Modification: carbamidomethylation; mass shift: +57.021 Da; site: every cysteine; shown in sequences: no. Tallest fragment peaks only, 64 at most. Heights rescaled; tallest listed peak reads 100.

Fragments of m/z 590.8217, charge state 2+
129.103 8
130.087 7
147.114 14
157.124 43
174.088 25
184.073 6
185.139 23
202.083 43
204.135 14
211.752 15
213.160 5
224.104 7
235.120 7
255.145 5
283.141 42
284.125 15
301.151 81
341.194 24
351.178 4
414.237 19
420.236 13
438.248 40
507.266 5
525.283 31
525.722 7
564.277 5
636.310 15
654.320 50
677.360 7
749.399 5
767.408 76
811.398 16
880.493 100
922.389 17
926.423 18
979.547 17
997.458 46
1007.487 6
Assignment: NSVLIESPHGK 0.99
PTMs: none
Molecular formula: C51H85N15O17
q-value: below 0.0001
From protein: Phosphatidylserine decarboxylase proenzyme (psd, Q57ES4)
Position in protein: 143-153
Taxon: Brucella abortus
Observed mass: 1179.629 Da
Residues the ladder does not order: N1-S2
Peaks accounted for: 129.103 = y1-H2O, 130.087 = y1-NH3, 147.114 = y1, 174.088 = a2, 184.073 = b2-H2O, 202.083 = b2, 204.135 = y2, 213.160 = int. VL, 235.120 = int. PH, 283.141 = b3-H2O, 284.125 = b3-NH3, 301.151 = b3, 341.194 = y3, 414.237 = b4, 420.236 = y4-H2O, 438.248 = y4, 507.266 = y5-H2O, 525.283 = y5, 636.310 = y6-H2O, 654.320 = y6, 749.399 = y7-H2O, 767.408 = y7, 880.493 = y8

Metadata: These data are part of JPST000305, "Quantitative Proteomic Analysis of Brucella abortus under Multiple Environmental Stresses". The sample comes from Brucella abortus. Recorded for this sample: strain: 104-M; material: cells. The protease used was trypsin. Acquired on Q Exactive.